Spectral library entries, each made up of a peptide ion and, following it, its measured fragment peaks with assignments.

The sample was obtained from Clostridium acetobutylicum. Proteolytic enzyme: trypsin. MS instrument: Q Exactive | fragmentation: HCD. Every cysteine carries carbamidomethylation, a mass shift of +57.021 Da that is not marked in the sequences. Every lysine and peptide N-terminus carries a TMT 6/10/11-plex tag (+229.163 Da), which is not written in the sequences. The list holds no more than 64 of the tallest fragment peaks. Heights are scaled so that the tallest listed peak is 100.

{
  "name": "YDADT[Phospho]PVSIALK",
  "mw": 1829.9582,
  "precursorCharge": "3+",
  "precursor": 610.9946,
  "moz": [149.0437,153.1013,167.0546,169.1326,173.1275,175.1180,185.1275,197.1272,201.1219,221.0830,230.1689,239.0934,240.0937,266.1483,272.1588,281.0497,284.1590,285.0079,299.0598,345.1952,355.0677,373.0778,376.2734,389.1822,415.0343,418.9922,423.7108,437.7086,444.2628,453.7799,462.7852,473.2449,487.2426,489.3569,502.7687,508.2573,521.7531,530.7578,559.3909,560.3936,564.2967,572.3307,577.6718,578.0022,579.2956,579.7457,584.0057,586.8060,628.3483,646.3581,673.4764,694.3201,760.5078,777.3568,787.4362,787.9375,795.3655,826.4476,874.4063,875.3309,973.4737,1042.5042,1071.4503,1140.4740],
  "rel_int": [7.4,3.6,9.1,30.0,15.4,4.1,4.1,4.6,8.5,12.5,22.5,26.8,6.8,8.9,4.4,4.7,6.0,27.6,30.3,4.3,100.0,6.7,75.0,10.2,6.6,9.2,43.0,17.6,5.4,23.8,3.8,56.2,4.4,61.2,7.6,12.7,31.4,13.4,4.1,87.2,3.6,4.2,8.3,82.7,14.0,3.8,15.1,7.5,4.1,5.3,22.0,26.1,44.0,90.8,6.3,12.7,4.2,12.6,4.7,4.3,3.8,7.6,5.5,14.7],
  "ann": ["","","","","","","","","","","cleaved tag","","","int(PVS-18)","int(SIA)","","int(PVS)","","","","","","y1","","","","","","","","","","","y2","","b2","","","","y3","","","","","b3","","","","","","y4","b4","y5","b5-98","","","","","b6-98","b5","b7-98","","b7","b8-18"]
}
Confidence: confident

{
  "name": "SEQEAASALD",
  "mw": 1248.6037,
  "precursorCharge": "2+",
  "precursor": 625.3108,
  "moz": [102.0546,110.0707,136.0608,136.0748,141.0648,157.1326,159.0751,159.1319,175.1175,175.1549,176.1583,185.1274,188.1584,212.1015,225.0416,230.1686,239.0929,247.1270,248.1790,253.0063,287.6530,343.1683,352.1740,364.6894,376.2731,378.6873,387.6922,423.2104,446.2416,457.7213,463.3038,466.7261,473.3239,487.2681,490.3139,506.3198,523.3393,527.2816,547.6130,549.7816,550.2839,553.2851,554.3087,554.8443,559.3305,574.2993,575.8354,576.8388,578.3358,582.7194,584.8388,592.6534,593.3257,593.6343,675.3443,702.3412,703.3408,774.3773,845.4158,912.4351,914.4352,932.4457,985.4719,1003.4823],
  "rel_int": [16.3,9.4,31.3,7.4,9.6,11.2,8.0,5.9,16.5,7.2,9.5,7.6,6.7,26.2,10.0,79.8,9.5,26.7,14.9,8.1,5.7,6.6,62.0,5.8,45.2,9.0,54.1,8.9,11.2,23.5,9.1,6.6,5.4,7.3,6.6,5.7,8.5,5.3,5.6,5.2,5.8,5.7,6.0,5.9,6.2,28.9,11.4,18.2,6.4,8.9,25.8,11.2,7.3,5.6,9.4,6.4,100.0,47.6,24.0,9.1,52.1,28.7,16.9,28.6],
  "ann": ["imm. E","","","","","","","","","","","","","","","cleaved tag","","y2","","","","","","","","","","","b2","","","","","","","","","","","","","","","","","b3","","","","","","","","","a4","","b4","b5","b6","","b7-18","b7","b8-18","b8"]
}
Confidence: confident